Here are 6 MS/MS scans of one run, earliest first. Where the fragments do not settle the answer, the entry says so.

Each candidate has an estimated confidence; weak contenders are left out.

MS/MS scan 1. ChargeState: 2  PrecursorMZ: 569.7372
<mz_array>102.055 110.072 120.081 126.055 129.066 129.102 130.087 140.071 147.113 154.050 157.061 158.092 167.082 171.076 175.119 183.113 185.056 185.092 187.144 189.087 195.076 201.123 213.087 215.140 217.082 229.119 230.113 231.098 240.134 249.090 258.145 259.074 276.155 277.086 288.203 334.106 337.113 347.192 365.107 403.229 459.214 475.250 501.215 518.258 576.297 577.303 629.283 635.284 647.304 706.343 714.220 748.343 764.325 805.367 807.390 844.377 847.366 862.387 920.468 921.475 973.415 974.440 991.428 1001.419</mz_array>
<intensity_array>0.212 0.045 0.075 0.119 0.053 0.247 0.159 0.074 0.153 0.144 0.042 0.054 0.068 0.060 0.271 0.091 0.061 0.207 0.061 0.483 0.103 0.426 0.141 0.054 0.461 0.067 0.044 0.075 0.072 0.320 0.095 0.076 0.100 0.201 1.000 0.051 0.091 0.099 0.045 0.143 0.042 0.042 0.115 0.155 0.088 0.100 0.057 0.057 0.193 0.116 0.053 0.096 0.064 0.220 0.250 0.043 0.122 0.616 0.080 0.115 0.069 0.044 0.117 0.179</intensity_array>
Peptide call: M[+15.9949]EGGTEN[+0.9840]DLR, probability 0.99
Fragment matches: imm E (102.055) | y_1-NH3 (158.092) | y_1 (175.119) | b_2-CH4SO (213.087) | a_2 (249.090) | b_2-H2O (259.074) | b_2 (277.086) | y_2 (288.203) | b_3 (334.106) | y_3 (403.229) | y_4 (518.258) | y_5-H2O (629.283) | y_5 (647.304) | y_6 (748.343) | y_7 (805.367) | y_8-H2O (844.377) | y_8 (862.387) | y_9-H2O (973.415) | y_9 (991.428)

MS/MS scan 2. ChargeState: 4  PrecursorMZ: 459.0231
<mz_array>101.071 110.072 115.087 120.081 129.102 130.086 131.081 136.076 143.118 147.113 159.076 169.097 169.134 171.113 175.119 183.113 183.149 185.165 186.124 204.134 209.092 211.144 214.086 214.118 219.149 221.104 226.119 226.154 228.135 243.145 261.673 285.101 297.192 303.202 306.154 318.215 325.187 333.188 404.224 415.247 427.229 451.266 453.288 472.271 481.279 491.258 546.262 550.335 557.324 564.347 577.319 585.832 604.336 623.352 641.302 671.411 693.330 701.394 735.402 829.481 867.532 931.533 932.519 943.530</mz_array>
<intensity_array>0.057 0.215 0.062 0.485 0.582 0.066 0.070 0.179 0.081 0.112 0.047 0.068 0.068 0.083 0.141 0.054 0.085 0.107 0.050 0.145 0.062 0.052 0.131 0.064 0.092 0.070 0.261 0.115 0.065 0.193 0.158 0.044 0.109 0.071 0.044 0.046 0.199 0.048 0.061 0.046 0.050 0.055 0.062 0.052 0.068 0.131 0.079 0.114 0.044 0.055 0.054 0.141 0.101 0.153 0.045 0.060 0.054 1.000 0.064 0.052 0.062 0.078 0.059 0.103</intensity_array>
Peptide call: PKPAGVLGAVNKPLSATGR, probability 0.98
Fragment matches: y_1 (175.119) | int(PAG) (226.119) | b_2 (226.154) | int(AGV) (228.135) | int(KPA) (297.192) | int(PAGV) (325.187) | y_3 (333.188) | y_4 (404.224) | y_8(2+) (415.247) | b_5 (451.266) | y_9(2+) (472.271) | y_5 (491.258) | b_6 (550.335) | y_11(2+) (557.324) | y_12-NH3(2+) (577.319) | y_12(2+) (585.832) | y_6 (604.336) | y_7 (701.394) | y_8 (829.481) | y_9 (943.530)

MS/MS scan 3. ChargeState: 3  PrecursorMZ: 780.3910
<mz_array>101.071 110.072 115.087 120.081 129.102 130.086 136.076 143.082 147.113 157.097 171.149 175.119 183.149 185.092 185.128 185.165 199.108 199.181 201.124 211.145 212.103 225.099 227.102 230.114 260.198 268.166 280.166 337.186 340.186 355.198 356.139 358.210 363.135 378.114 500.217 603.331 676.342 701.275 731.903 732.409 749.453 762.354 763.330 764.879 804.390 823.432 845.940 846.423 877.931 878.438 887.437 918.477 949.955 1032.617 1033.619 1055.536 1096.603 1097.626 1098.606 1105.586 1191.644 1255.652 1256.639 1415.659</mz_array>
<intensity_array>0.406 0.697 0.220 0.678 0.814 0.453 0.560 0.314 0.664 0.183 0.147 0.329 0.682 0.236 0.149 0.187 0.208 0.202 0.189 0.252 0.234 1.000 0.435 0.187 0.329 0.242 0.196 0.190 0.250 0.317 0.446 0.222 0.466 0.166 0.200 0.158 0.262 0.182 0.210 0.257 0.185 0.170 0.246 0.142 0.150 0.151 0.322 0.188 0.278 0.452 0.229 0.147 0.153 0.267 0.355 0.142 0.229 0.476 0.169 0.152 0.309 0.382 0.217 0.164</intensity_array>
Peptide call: AASPLGSPELC[+57.0215]PSALHGLSQAM[+15.9949]K as its M+1 isotope, probability 0.90
Fragment matches: imm Q (101.071) | imm H (110.072) | a_2 (115.087) | y_1-H2O (129.102) | y_1-NH3 (130.086) | b_2 (143.082) | y_1 (147.113) | b_3-H2O (212.103) | b_3 (230.114) | int(PLG) (268.166) | int(PEL) (340.186) | int(SPLG) (355.198) | int(PELC[+57.0215]) (500.217) | y_6-NH3 (676.342) | y_14(2+) (764.879) | y_16(2+) (877.931) | y_16(2+)+i (878.438) | y_8 (887.437) | y_18(2+) (949.955) | y_12-CH4SO (1191.644) | y_12 (1255.652) | y_13 (1415.659)

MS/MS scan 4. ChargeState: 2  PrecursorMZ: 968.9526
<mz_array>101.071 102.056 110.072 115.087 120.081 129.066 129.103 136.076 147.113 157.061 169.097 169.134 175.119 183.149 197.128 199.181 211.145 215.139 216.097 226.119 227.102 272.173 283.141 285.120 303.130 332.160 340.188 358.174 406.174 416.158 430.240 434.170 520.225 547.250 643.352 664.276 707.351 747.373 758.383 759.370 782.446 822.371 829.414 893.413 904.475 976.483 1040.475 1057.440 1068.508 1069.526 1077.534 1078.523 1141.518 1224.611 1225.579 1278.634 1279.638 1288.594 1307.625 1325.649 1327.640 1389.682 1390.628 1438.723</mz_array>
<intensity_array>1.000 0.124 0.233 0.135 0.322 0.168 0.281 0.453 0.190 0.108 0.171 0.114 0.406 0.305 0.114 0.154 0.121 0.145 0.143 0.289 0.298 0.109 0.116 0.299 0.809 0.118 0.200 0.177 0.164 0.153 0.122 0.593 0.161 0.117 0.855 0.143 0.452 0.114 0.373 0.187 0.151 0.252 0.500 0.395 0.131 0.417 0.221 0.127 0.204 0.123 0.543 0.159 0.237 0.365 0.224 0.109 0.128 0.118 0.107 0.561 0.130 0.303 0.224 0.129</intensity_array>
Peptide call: SSQMITFTFAN[+0.9840]GGVATM[+15.9949]R as its M+1 isotope, probability 0.45 / something else, probability 0.55
Fragment matches: imm Q (101.071) | imm F (120.081) | b_2-H2O (157.061) | y_1 (175.119) | b_3-H2O (285.120) | b_3 (303.130) | y_3-NH3 (406.174) | b_4-H2O (416.158) | y_4-CH4SO (430.240) | b_4 (434.170) | b_5 (547.250) | y_7-CH4SO (643.352) | y_7 (707.351) | y_8 (822.371) | y_9-CH4SO (829.414) | y_9 (893.413) | y_10-CH4SO (976.483) | y_10 (1040.475) | y_11-CH4SO (1077.534) | y_11 (1141.518) | y_12 (1288.594) | y_13-CH4SO (1325.649) | y_14-CH4SO (1438.723)

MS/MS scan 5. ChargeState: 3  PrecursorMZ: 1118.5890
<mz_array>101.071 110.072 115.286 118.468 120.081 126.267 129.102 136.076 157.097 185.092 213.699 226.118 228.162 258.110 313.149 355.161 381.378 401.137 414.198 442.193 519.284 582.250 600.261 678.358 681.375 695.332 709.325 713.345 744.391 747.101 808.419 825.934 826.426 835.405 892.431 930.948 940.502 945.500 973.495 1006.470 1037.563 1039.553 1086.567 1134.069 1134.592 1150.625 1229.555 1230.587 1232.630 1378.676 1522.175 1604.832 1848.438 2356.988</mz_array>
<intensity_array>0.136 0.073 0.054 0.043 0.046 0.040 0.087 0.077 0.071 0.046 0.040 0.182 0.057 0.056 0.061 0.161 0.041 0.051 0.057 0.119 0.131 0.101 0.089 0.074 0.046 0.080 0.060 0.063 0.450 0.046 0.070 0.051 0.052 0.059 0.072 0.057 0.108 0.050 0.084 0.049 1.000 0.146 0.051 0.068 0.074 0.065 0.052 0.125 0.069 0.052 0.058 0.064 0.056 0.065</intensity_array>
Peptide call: SPQESALLFIPVHSPSTEGPQLPPVPAATQEK as its M+1 isotope, probability 0.90
Fragment matches: imm Q (101.071) | imm H (110.072) | imm F (120.081) | y_1-H2O (129.102) | a_2 (157.097) | b_2 (185.092) | int(PQ) (226.118) | int(QE) (258.110) | b_3 (313.149) | int(PQE) (355.161) | a_4 (414.198) | b_4 (442.193) | y_10(2+) (519.284) | b_6-H2O (582.250) | b_6 (600.261) | b_7-H2O (695.332) | b_7 (713.345) | y_7 (744.391) | b_8-H2O (808.419) | b_8 (826.426) | y_9 (940.502) | a_9 (945.500) | b_9 (973.495) | y_10 (1037.563) | b_10 (1086.567) | y_22(2+) (1134.069) | y_11 (1150.625)

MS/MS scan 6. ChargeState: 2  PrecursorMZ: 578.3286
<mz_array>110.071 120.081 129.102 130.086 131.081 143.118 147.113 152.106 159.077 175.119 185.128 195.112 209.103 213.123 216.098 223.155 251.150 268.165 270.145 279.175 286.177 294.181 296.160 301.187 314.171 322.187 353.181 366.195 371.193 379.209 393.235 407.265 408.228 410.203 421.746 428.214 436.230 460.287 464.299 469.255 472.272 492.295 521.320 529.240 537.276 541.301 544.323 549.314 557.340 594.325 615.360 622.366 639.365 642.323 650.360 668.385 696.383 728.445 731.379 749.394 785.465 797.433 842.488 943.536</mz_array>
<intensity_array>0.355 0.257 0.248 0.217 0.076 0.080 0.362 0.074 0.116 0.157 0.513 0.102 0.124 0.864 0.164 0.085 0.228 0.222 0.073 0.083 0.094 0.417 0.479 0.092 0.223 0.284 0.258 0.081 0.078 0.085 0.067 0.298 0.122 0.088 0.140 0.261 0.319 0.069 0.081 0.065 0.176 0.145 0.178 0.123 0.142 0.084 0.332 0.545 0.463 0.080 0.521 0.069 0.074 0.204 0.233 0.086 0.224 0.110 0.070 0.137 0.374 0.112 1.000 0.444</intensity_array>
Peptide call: [+27.9949]-ALTGGIAHLFK, probability 0.90
Fragment matches: imm H (110.071) | imm F (120.081) | y_1-H2O (129.102) | y_1-NH3 (130.086) | int(TG-CO) (131.081) | y_1 (147.113) | int(TG) (159.077) | a_2 (185.128) | b_2-H2O (195.112) | int(AH) (209.103) | b_2 (213.123) | int(TGG) (216.098) | int(HL-CO) (223.155) | int(HL) (251.150) | a_3 (286.177) | y_2 (294.181) | b_3-H2O (296.160) | b_3 (314.171) | int(IAH) (322.187) | b_4-H2O (353.181) | b_8-H2O(2+) (366.195) | b_4 (371.193) | int(GIAH) (379.209) | y_7(2+) (393.235) | y_3 (407.265) | b_5-H2O (410.203) | y_8(2+) (421.746) | b_5 (428.214) | int(AHLF) (469.255) | y_9(2+) (472.272) | b_6 (541.301) | y_4 (544.323) | b_7-H2O (594.325) | y_5 (615.360) | y_6 (728.445) | b_8-H2O (731.379) | b_8 (749.394) | y_7 (785.465) | y_8 (842.488) | y_9 (943.536)

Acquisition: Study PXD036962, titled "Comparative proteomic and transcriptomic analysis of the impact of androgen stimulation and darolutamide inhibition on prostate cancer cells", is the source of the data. Organism(s): Homo sapiens. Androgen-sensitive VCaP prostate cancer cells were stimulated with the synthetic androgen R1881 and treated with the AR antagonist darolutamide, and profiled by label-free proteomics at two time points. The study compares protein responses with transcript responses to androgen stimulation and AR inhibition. Enzyme used for proteolysis: trypsin. The measurements used Q Exactive Plus as the mass spectrometer and HCD for fragmentation.